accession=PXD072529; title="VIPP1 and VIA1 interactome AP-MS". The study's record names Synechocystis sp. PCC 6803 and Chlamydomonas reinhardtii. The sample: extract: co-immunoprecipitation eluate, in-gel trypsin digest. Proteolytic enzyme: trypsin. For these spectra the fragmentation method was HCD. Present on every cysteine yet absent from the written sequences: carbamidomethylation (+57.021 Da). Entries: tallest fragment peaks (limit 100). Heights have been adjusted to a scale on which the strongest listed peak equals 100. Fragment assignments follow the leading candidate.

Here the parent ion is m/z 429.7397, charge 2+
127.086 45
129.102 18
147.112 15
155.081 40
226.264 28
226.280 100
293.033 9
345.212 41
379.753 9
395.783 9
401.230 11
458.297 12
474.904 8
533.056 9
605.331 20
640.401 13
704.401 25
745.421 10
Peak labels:
127.086 → a2
129.102 → y1-H2O
147.112 → y1
155.081 → b2
345.212 → y3
401.230 → y7++
458.297 → y4
605.331 → y5
640.401 → y6-CH4SO
704.401 → y6
Shortlist: {"GPVM[Oxidation]LPTK": "99%"}
Elemental formula: C38H67N9O11S; Mass error: -3.8 ppm; Bonds covered: 6 of 7; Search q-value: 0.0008; From protein: Small ribosomal subunit protein uS10 domain-containing protein (CHLRE_03g195650v5, A8IWQ1); Location: 104-111; Measured neutral mass: 857.465 Da